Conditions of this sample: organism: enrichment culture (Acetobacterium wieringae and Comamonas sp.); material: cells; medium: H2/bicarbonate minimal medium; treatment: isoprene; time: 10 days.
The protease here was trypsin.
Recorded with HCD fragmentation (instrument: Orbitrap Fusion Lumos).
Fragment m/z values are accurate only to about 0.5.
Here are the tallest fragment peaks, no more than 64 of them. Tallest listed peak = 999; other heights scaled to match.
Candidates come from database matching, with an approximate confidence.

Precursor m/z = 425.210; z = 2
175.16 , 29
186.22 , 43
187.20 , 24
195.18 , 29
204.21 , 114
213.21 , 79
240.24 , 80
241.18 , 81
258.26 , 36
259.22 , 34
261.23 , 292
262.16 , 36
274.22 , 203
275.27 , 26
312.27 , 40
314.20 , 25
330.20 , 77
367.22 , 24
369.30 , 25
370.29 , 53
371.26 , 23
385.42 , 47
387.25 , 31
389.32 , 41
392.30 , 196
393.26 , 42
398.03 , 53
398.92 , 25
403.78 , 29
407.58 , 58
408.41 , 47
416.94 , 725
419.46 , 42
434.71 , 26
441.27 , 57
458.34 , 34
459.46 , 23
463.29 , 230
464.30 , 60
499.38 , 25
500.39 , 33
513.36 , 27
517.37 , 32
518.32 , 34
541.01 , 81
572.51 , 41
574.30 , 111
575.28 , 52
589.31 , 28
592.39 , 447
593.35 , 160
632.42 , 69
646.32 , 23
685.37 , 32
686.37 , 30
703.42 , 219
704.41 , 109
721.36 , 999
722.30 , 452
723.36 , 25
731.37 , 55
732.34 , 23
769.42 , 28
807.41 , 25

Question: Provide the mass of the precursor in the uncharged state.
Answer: 848.405 Da, which is the difference m/z − 1.00728 multiplied by 2.

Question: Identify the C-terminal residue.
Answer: K, lysine.

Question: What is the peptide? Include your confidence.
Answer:
- KEEAMGGK, 0.99

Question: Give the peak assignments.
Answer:
- 204.21: y2 +GK
- 261.23: y3 +G
- 392.30: y4 +M
- 463.29: y5 +A
- 592.39: y6 +E
- 721.36: y7 +E
- 258.26: b2 +KE
- 387.25: b3 +E
- 458.34: b4 +A
- 589.31: b5 +M
- 646.32: b6 +G
- 703.42: b7 +G
- 186.22: y2-H2O
- 574.30: y6-H2O
- 240.24: b2-H2O
- 241.18: b2-NH3
- 369.30: b3-H2O
- 370.29: b3-NH3
- 441.27: b4-NH3
- 685.37: b7-H2O
- 393.26: y4 isotope
- 464.30: y5 isotope
- 593.35: y6 isotope
- 704.41: b7 isotope
- 722.30: y7 isotope